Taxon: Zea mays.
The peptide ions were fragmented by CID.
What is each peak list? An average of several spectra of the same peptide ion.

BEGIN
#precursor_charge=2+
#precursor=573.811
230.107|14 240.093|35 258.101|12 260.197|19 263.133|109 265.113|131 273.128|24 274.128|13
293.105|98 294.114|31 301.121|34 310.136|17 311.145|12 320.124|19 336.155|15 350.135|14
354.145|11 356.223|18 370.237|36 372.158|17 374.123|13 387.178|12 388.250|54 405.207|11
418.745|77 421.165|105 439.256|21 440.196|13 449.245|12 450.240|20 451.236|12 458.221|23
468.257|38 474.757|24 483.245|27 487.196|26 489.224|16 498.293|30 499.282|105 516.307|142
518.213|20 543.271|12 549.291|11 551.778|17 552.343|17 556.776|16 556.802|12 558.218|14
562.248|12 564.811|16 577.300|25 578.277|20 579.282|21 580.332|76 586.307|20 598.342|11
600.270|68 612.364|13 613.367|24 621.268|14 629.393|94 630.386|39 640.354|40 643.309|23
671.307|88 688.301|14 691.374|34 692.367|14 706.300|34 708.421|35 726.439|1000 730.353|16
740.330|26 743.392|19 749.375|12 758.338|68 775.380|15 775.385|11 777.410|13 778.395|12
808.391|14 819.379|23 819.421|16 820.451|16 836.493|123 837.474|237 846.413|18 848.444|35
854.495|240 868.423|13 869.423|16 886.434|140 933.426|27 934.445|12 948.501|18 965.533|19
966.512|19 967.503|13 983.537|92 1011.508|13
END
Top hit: YEQPLQQLK
Conf.: 0.99
Not ruled out: none
Molecular formula: C52H83N13O16 | Cleavages seen: 6 of 8
Labelled peaks: 388.250 y3; 516.307 y4; 629.393 y5; 726.439 y6; 854.495 y7; 983.537 y8; 293.105 b2; 421.165 b3; 518.213 b4; 370.237 y3-18; 498.293 y4-18; 499.282 y4-17; 612.364 y5-17; 837.474 y7-17; 965.533 y8-18; 966.512 y8-17; 265.113 a2; 230.107 int(EQ-28); 240.093 int(EQ-18); 258.101 int(EQ); 580.332 int(PLQQL); 630.386 y5 isotope; 967.503 y8-17 isotope